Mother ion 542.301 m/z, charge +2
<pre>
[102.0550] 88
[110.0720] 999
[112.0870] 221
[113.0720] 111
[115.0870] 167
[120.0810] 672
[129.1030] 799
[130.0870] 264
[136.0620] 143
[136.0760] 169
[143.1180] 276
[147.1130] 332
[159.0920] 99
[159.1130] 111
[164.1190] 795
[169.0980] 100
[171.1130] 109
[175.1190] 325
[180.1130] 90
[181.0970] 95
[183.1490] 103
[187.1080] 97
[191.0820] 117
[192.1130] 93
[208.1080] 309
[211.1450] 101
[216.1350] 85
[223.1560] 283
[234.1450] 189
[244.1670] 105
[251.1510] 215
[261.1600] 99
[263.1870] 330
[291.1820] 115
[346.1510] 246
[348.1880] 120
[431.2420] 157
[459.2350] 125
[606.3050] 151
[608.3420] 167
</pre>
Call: QPHIFLNSK (prob. 0.99)
Modified residues: none
Backbone bonds with an ion: 4 of 8
Protein match: 40S ribosomal protein S11 (NCU03102, Q7SFZ2)
Protein's organism: Neurospora crassa
Stretches of unproven order: Q1-I4, F5-L6
Ion assignments:
<pre>
[102.0550] 88 "n/a"
[110.0720] 999 "imm. H"
[112.0870] 221 "n/a"
[113.0720] 111 "n/a"
[115.0870] 167 "n/a"
[120.0810] 672 "imm. F"
[129.1030] 799 "y1-H2O+"
[130.0870] 264 "y1-NH3+"
[136.0620] 143 "n/a"
[136.0760] 169 "n/a"
[143.1180] 276 "n/a"
[147.1130] 332 "y1+"
[159.0920] 99 "n/a"
[159.1130] 111 "n/a"
[164.1190] 795 "n/a"
[169.0980] 100 "n/a"
[171.1130] 109 "n/a"
[175.1190] 325 "n/a"
[180.1130] 90 "n/a"
[181.0970] 95 "n/a"
[183.1490] 103 "n/a"
[187.1080] 97 "n/a"
[191.0820] 117 "n/a"
[192.1130] 93 "n/a"
[208.1080] 309 "b2-H2O+"
[211.1450] 101 "n/a"
[216.1350] 85 "y2-H2O+"
[223.1560] 283 "n/a"
[234.1450] 189 "y2+"
[244.1670] 105 "n/a"
[251.1510] 215 "n/a"
[261.1600] 99 "n/a"
[263.1870] 330 "n/a"
[291.1820] 115 "n/a"
[346.1510] 246 "b3-NH3+"
[348.1880] 120 "y3+"
[431.2420] 157 "n/a"
[459.2350] 125 "b4-NH3+"
[606.3050] 151 "b5-NH3+"
[608.3420] 167 "y5+"
</pre>

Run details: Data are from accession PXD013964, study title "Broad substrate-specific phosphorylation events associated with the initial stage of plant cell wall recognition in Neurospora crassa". Sample organism: Neurospora crassa. Sample details: strain: FGSC 2489; genotype: wild type; medium: Vogel's salts, pre-grown on 2% sucrose; treatment: glucomannodextrins; dose: 2 mM; time: 2 minute; extract: IMAC phosphopeptide enrichment. The enzyme used for digestion was trypsin. Measurements were performed with Q Exactive as the instrument.